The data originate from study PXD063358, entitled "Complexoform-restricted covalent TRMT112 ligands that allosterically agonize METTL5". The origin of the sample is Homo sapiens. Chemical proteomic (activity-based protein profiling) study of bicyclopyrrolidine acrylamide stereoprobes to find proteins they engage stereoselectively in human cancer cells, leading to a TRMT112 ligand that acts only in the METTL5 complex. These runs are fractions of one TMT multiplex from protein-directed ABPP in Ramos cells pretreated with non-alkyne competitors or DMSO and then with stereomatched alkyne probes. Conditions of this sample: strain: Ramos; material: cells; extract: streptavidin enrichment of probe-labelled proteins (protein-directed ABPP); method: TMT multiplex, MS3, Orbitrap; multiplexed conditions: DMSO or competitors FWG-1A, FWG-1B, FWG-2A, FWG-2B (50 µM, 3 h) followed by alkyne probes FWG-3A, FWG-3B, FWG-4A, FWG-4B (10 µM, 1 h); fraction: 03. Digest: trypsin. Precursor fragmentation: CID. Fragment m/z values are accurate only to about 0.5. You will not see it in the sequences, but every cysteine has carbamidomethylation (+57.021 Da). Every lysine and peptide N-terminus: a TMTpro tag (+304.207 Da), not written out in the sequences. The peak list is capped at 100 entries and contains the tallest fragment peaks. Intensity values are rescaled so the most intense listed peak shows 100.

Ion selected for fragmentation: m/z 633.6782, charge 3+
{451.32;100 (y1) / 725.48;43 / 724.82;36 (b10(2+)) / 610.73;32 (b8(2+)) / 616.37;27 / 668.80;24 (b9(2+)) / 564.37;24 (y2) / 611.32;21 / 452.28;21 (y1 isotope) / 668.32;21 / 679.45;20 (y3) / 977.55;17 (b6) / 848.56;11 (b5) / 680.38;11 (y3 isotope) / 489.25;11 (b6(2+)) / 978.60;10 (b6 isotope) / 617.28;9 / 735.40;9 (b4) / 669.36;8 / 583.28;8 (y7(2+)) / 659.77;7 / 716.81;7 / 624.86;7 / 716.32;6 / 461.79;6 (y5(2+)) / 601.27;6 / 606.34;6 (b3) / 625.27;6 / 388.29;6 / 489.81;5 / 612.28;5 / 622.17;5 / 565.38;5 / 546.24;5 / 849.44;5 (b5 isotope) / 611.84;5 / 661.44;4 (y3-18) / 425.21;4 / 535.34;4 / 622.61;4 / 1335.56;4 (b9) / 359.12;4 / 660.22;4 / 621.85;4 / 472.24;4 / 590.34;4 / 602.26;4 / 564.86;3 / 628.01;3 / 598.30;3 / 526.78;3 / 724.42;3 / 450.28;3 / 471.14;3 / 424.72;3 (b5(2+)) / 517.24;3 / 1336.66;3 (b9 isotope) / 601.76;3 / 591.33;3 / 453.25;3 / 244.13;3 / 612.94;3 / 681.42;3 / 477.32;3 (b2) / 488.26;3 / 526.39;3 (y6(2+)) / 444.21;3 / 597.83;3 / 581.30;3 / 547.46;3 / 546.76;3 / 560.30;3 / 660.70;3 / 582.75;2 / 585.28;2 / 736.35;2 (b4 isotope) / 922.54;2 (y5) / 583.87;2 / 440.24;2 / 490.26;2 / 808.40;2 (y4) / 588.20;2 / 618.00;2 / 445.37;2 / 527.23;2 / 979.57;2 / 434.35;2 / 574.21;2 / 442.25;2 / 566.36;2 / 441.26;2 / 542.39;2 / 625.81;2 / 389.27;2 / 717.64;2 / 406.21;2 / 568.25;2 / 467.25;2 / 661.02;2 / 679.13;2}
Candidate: TAEELENEDLK (confidence 99%)
Modifications: only the fixed ones
Error: -0.1 ppm
Cleavages seen: 9 of 10
Protein: SEC14-like protein 1 (SEC14L1, Q92503)
Species: Homo sapiens